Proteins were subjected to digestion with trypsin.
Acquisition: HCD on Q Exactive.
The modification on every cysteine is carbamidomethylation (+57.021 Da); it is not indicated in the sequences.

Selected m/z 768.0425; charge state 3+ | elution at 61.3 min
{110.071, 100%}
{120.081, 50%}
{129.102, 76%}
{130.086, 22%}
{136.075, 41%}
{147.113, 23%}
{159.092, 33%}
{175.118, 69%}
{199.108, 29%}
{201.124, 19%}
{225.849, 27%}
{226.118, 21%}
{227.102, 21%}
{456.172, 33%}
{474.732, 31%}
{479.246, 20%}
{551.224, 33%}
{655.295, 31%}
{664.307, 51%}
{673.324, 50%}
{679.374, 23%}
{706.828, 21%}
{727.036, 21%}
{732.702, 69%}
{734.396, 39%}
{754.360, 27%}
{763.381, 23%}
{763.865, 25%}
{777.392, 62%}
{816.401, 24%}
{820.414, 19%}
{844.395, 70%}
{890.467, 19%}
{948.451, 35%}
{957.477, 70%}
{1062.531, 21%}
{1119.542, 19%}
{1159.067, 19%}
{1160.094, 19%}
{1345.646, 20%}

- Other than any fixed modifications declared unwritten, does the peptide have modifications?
  Nope.

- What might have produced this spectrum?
    LSCRPTEIPENDILLCESR | high

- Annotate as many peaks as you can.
    175.118 y1+
  551.224 y4+
  664.307 y5+
  777.392 y6+
  890.467 y7+
  1119.542 y9+
  1345.646 y11+
  673.324 y11++
  201.124 b2+
  844.395 b7+
  957.477 b8+
  479.246 b8++
  706.828 b12++
  754.360 b13-H2O++
  816.401 a7+
  199.108 internal PT
  227.102 internal PE
  456.172 internal PEND